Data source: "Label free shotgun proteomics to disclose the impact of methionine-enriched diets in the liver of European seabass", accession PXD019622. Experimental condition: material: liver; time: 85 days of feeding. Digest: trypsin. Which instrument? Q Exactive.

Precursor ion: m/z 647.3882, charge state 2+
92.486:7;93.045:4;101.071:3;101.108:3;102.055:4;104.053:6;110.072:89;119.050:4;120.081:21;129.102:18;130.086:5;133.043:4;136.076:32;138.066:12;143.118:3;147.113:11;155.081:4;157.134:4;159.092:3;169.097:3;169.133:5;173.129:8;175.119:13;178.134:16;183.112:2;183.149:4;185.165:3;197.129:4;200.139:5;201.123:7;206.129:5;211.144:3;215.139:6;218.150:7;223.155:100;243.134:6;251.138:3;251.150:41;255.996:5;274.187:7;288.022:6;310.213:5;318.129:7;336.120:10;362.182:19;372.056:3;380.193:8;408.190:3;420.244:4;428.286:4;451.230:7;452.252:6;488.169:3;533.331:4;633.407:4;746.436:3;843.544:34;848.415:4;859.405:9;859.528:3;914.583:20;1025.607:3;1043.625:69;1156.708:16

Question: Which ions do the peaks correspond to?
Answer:
175.119  y(1) +R
633.407  y(5)
843.544  y(7) +PL
914.583  y(8) +A
1043.625  y(9) +E
1156.708  y(10) +I
251.150  b(2) +HI
380.193  b(3) +E
451.230  b(4) +A
1025.607  y(9)-H2O
362.182  b(3)-H2O
223.155  a(2)
169.097  int(AP)
183.149  int(PL-CO)
211.144  int(PL)
215.139  int(IE-CO)
243.134  int(IE)
310.213  int(PLV)
102.055  imm(E)
110.072  imm(H)
120.081  imm(F)

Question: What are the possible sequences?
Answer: HIEAPLVFVIR (high)

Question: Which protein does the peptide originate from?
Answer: Methyltransferase type 11 domain-containing protein (A0A8P4K567), residues 257 to 267.